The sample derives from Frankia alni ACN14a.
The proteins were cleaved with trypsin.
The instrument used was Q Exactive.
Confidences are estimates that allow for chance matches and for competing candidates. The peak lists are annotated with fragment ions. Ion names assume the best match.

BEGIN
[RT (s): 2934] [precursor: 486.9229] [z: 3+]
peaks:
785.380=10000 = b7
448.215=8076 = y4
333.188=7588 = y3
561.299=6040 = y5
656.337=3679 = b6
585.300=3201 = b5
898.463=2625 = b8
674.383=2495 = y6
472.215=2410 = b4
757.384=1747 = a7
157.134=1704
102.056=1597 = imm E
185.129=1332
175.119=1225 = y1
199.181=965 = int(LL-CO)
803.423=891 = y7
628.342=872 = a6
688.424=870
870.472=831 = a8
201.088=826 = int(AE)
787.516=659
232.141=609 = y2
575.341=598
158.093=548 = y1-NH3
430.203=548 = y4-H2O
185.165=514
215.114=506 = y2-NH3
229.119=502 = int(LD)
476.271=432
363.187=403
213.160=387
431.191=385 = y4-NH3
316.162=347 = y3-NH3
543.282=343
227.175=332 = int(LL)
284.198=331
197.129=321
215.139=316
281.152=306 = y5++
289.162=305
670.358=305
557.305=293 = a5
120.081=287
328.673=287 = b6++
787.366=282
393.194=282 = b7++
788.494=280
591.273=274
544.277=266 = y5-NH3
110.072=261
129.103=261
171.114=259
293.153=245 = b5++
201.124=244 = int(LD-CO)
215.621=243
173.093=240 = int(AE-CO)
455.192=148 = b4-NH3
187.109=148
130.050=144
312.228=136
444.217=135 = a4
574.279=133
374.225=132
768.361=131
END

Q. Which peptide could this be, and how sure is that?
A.
1. DRAELAELLDTGR 99%
Probable co-eluting peptide: ALVLVLTDK, charge 2, m/z 486.31; its peaks: b2 185.129, b3 284.198, y3 363.187, y4 476.271, y5 575.341, y6 688.424